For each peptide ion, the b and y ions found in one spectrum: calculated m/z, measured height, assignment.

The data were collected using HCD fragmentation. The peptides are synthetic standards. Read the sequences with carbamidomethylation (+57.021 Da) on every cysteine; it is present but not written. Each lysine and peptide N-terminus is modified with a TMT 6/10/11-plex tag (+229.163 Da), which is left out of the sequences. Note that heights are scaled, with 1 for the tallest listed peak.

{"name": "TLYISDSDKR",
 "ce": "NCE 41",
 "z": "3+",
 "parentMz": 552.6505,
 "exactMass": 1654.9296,
 "mz": [175.119, 266.692, 324.206, 331.218, 367.722, 444.302, 468.751, 525.293, 532.377, 606.825, 607.365, 663.367, 720.449, 734.436, 741.416, 807.481, 849.463, 922.508, 936.495, 1049.579, 1124.567, 1212.642],
 "y": [0.140, 1.000, 0.020, 0.150, 0.260, 0.270, 0.020, 0.020, 0.100, 0.050, 0.320, 0.060, 0.080, 0.030, 0.050, 0.020, 0.010, 0.110, 0.060, 0.040, 0.080, 0.030],
 "annotation": ["y1", "y2^2", "y3^2", "b1", "y4^2", "b2", "y6^2", "y7^2", "y2", "y8^2", "b3", "y9^2", "b4", "y4", "b9^2", "b5", "y5", "b6", "y6", "y7", "b8", "y8"]}

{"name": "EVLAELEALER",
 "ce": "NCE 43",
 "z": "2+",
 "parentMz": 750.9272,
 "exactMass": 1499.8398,
 "mz": [175.119, 304.162, 359.213, 417.246, 458.281, 488.283, 571.365, 617.325, 642.402, 730.409, 771.445, 884.529, 930.489, 1013.572, 1142.642, 1326.735],
 "y": [1.000, 0.100, 0.760, 0.060, 0.410, 0.340, 0.270, 0.050, 0.250, 0.120, 0.400, 0.080, 0.080, 0.050, 0.020, 0.020],
 "annotation": ["y1", "y2", "b1", "y3", "b2", "y4", "b3", "y5", "b4", "y6", "b5", "b6", "y8", "b7", "y10", "b10"]}

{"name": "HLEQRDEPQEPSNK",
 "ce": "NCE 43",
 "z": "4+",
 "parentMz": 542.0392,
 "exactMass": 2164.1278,
 "mz": [184.118, 240.660, 305.182, 336.852, 337.705, 367.229, 369.211, 376.276, 379.867, 412.217, 447.261, 454.904, 480.313, 490.319, 504.775, 569.296, 577.351, 609.356, 617.823, 674.403, 681.852, 737.414, 746.373, 803.446],
 "y": [0.040, 0.010, 0.070, 0.130, 0.300, 0.440, 0.020, 0.400, 0.250, 0.250, 0.070, 0.010, 0.120, 0.610, 0.560, 1.000, 0.910, 0.160, 0.290, 0.680, 0.600, 0.030, 0.220, 0.020],
 "annotation": ["b1^2", "b2^2", "b3^2", "b6^3", "y4^2", "b1", "b4^2", "y1", "b7^3", "b8^3", "b5^2", "b9^3", "b2", "y2", "b6^2", "b7^2", "y3", "b3", "b8^2", "y4", "b9^2", "b4", "b10^2", "y5"]}